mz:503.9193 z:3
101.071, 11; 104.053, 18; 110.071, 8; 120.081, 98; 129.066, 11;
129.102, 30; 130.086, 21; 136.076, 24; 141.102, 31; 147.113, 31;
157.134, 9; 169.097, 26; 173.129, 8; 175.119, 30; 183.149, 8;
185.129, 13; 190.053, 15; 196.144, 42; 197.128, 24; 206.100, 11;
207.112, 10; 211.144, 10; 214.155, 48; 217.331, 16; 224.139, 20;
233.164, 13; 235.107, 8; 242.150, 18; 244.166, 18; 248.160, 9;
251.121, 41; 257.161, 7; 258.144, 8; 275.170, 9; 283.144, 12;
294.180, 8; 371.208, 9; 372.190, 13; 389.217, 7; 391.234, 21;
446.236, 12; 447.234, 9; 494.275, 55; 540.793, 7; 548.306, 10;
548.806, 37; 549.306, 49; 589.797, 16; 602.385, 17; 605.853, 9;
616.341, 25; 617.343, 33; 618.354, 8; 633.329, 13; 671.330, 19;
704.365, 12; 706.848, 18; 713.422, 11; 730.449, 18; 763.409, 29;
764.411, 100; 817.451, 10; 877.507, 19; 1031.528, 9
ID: PAYFNDAQRQATK
How sure: 0.90
Modified residues: none
Chemical formula: C66H100N20O21
Calculated monoisotopic mass: 1508.7372 Da
Precursor mass error: -0.7 ppm
Matched intensity: 26%
Backbone bonds with an ion: 6 of 12
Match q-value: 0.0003
Taxon: Mus musculus
Neutral mass: 1508.736 Da
Cleavage: one end was not made by the enzyme
Stretches of unproven order: N5-A11
Fragment annotation: imm(F) = 120.081, y1 = 147.113, a2 = 141.102, y1-18 = 129.102, b2 = 169.097, imm(Y) = 136.076, y1-17 = 130.086, y11(2+) = 671.330, y12(2+) = 706.848, y10(2+) = 589.797, imm(Q) = 101.071, y9 = 1031.528, y2 = 248.160

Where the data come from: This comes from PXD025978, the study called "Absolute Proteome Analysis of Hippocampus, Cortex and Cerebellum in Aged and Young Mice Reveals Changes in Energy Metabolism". Species of origin: Mus musculus. Sample conditions: strain: C57BL/10J; extract: SDS lysate, MED FASP LysC and trypsin digest. The digesting enzyme was trypsin. Instrument: Q Exactive HF (fragmentation by HCD).